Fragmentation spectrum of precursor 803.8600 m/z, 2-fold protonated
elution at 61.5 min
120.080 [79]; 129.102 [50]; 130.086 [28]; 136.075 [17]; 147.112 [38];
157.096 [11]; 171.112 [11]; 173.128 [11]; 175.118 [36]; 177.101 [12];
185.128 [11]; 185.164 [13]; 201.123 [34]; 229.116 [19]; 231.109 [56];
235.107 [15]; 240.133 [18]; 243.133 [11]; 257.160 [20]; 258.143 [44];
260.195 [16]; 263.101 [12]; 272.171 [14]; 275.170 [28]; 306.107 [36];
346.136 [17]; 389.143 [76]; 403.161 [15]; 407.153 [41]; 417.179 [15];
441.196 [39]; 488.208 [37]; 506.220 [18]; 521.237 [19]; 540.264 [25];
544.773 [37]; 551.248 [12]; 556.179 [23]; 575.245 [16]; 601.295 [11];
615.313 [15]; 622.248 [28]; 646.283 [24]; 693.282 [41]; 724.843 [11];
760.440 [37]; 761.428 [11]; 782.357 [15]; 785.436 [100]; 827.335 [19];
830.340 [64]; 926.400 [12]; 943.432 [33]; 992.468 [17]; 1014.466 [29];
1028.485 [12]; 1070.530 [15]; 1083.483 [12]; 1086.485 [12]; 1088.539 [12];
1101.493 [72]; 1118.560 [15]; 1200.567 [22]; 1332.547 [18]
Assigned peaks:
120.080  F immonium
389.143  b(3)-H2O
1101.493  y(10)
830.340  y(7)
129.102  y(1)-H2O
258.143  y(2)-NH3
693.282  y(6)
407.153  b(3)
147.112  y(1)
488.208  b(4)-H2O
306.107  b(2)
201.123  internal TV
943.432  y(8)
1014.466  y(9)
275.170  y(2)
130.086  y(1)-NH3
646.283  b(6)-H2O
1200.567  y(11)
257.160  y(2)-H2O
521.237  y(4)
506.220  b(4)
1332.547  b(12)
575.245  b(5)-H2O
551.248  y(10)²⁺
1083.483  y(10)-H2O
1086.485  b(10)
926.400  y(8)-NH3
185.128  internal AL
173.128  internal TV-CO
724.843  y(13)²⁺
ID: (carb)-DFTVSALHGDMDQK [99%]
Modified residues: carbamylation on the N-terminus | Formula: C67H103N19O25S | Monoisotopic mass: 1605.7093 Da | Precursor mass error: -2.4 ppm | Backbone bonds with an ion: 11 of 13 | Protein match: Eukaryotic initiation factor 4A-II (EIF4A2, Q14240) | Location: 297-310 | Taxon: Homo sapiens | Residues the ladder does not order: G9-D10, M11-D12

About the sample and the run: This one is from Homo sapiens. Experimental condition: run type: fraction series; strain: HEK293; material: cells; dose: 1 mg peptide; fraction: 01. Cleaved with trypsin. Fragmentation = HCD.